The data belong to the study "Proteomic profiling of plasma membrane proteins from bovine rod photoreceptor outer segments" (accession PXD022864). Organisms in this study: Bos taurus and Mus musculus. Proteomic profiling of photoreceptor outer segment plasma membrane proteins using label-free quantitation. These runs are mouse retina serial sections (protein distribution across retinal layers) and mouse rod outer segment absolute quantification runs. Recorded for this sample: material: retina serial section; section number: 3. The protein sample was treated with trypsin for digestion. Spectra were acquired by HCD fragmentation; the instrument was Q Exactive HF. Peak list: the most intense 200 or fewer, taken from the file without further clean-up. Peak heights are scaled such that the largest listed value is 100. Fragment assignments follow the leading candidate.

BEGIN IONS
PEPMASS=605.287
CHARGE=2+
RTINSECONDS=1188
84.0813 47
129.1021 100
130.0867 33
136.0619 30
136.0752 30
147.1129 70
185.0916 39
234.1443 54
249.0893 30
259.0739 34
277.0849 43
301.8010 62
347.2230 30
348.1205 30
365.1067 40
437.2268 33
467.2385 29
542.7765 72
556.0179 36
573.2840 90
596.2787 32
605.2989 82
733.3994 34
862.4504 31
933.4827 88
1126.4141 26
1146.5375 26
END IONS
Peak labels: 147.1129 y1 | 234.1443 y2 | 347.2230 y3 | 733.3994 y6 | 862.4504 y7 | 933.4827 y8 | 467.2385 y8^2 | 277.0849 b2 | 348.1205 b3 | 129.1021 y1-H2O | 130.0867 y1-NH3 | 259.0739 b2-H2O | 249.0893 a2 | 573.2840 prec-CH4SO^2 | 596.2787 prec-H2O^2 | 84.0813 Imm-K-NH3
Interpretation: M[Oxidation]EAEKEELSK
Confidence: 99%
Modified residues: oxidation on M1 | Formula: C49H84N12O21S | Calculated monoisotopic mass: 1208.5595 Da | Bond coverage: 6 of 9 | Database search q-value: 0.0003 | Protein's organism: Mus musculus | Order not fixed by the main ion series: M1-E2, K5-E7